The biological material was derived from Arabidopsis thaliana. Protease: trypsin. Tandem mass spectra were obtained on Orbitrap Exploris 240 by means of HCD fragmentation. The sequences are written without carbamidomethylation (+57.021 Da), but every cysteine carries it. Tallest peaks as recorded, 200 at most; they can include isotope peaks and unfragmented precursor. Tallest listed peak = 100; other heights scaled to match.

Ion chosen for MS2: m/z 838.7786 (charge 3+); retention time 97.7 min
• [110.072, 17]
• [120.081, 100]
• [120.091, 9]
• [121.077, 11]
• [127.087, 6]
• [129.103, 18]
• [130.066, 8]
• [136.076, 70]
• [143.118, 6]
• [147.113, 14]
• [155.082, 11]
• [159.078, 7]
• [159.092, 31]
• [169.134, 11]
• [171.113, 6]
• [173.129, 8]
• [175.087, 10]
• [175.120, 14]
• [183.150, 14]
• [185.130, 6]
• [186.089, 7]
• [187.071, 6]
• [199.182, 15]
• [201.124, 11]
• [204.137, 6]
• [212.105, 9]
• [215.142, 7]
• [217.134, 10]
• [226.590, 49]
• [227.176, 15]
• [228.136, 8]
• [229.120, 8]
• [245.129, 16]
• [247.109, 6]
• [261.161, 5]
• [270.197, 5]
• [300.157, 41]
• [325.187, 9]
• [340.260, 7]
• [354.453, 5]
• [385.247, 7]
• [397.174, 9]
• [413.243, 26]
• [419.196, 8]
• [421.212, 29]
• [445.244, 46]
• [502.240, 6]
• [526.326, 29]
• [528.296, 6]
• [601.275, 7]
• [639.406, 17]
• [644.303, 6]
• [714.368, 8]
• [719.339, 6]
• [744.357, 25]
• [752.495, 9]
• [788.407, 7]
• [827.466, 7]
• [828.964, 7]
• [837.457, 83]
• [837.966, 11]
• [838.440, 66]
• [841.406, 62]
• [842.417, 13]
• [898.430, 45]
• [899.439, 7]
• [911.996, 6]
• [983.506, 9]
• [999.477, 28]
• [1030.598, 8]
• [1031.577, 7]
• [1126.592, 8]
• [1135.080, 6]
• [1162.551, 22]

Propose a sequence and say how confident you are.
ADLLILLSDVEGLYTGPPSDPNSK, 0.99

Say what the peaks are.
136.076 (immonium Y); 841.406 (y8); 445.244 (y4); 898.430 (y9); 300.157 (b3); 421.212 (y8(2+)); 526.326 (b5); 999.477 (y10); 413.243 (b4); 744.357 (y7); 1162.551 (y11); 129.103 (y1-H2O); 639.406 (b6); 199.182 (internal LL-CO); 227.176 (internal LL); 147.113 (y1); 842.417 (y8+i); 201.124 (internal LS); 155.082 (internal GP); 212.105 (internal PN); 397.174 (internal PPSD); 752.495 (b7); 229.120 (internal DL); 419.196 (internal YTGP); 173.129 (internal LS-CO); 385.247 (a4); 899.439 (y9+i); 159.078 (a2); 340.260 (internal LLI); 171.113 (internal GL); 127.087 (internal GP-CO); 143.118 (internal GL-CO); 187.071 (b2)

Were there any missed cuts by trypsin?
No.

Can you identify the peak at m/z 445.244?
You are looking at y4 at m/z 445.244, which corresponds to the last 4 residues (PNSK), charge 1+.

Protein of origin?
Delta-1-pyrroline-5-carboxylate synthase A (P5CSA, P54887), residues 189 to 212 (other genes whose proteins hold it: 3).